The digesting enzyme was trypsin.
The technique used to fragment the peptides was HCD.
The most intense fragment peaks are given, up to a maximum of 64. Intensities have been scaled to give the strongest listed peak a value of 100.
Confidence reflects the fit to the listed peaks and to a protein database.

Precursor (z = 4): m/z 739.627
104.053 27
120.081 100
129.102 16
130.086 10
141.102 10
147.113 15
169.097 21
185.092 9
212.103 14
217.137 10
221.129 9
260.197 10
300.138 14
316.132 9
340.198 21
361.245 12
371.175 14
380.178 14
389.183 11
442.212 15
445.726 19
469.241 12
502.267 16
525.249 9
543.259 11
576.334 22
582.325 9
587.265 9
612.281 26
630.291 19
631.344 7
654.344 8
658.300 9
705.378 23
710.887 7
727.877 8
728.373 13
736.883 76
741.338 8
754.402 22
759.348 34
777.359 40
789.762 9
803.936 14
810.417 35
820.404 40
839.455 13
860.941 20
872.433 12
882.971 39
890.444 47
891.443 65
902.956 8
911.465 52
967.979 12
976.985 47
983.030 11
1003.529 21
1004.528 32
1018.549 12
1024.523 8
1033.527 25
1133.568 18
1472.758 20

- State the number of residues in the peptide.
  It has 27 residues.

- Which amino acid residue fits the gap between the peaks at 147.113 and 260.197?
  For a gap of 113.084, the match is leucine or isoleucine (L/I), with residue mass 113.084.

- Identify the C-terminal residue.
  Lysine, written K.

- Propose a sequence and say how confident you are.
  PAMAATSFILMTTFPNKELADESQTLK (99%)

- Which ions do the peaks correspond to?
  147.113	y1
260.197	y2
361.245	y3
576.334	y5
705.378	y6
820.404	y7
891.443	y8
1004.528	y9
1133.568	y10
1472.758	y13
736.883	y13²⁺
810.417	y14²⁺
860.941	y15²⁺
911.465	y16²⁺
976.985	y17²⁺
1033.527	y18²⁺
169.097	b2
300.138	b3
371.175	b4
442.212	b5
543.259	b6
630.291	b7
777.359	b8
890.444	b9
1003.529	b10
129.102	y1-H2O
130.086	y1-NH3
727.877	y13-H2O²⁺
728.373	y13-NH3²⁺
525.249	b6-H2O
612.281	b7-H2O
759.348	b8-H2O
872.433	b9-H2O
902.956	b17-H2O²⁺
967.979	b18-NH3²⁺
1024.523	b19-NH3²⁺
141.102	a2
212.103	PN internal
340.198	PNK internal
469.241	PNKE internal
582.325	PNKEL internal
104.053	imm M
120.081	imm F

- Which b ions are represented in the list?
  b2, b3, b4, b5, b6, b7, b8, b9 and b10.

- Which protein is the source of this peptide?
  NSFL1 cofactor p47 (NSFL1C, Q9UNZ2), residues 330 to 356.

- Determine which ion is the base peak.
  m/z 120.081 is labelled imm F, which refers to the immonium ion of phenylalanine.